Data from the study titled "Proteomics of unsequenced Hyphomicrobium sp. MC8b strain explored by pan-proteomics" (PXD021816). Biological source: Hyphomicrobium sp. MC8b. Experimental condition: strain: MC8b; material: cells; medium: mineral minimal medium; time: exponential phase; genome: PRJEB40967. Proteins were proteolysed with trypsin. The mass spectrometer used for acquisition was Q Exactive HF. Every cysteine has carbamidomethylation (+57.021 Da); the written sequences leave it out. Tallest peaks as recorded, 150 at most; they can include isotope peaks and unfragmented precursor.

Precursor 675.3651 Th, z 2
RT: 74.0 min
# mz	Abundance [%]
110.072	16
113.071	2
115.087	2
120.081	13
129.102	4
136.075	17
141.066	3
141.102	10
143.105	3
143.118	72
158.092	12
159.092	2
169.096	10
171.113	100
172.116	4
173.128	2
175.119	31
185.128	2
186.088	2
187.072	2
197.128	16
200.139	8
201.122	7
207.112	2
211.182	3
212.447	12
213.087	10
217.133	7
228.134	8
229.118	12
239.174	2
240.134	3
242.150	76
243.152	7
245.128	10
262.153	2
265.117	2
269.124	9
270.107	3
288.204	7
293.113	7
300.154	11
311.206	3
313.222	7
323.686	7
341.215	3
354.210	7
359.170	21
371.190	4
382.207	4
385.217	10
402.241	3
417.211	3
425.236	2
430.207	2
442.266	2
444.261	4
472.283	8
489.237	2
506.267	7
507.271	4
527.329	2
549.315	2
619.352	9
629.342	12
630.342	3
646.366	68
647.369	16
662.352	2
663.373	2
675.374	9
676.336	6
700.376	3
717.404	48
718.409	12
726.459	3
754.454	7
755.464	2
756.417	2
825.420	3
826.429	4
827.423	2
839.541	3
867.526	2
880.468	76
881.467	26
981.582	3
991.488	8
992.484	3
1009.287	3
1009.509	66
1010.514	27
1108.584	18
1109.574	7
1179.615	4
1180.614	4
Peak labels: no assignments
Potential peptides: unknown
Neutral mass: 1348.716 Da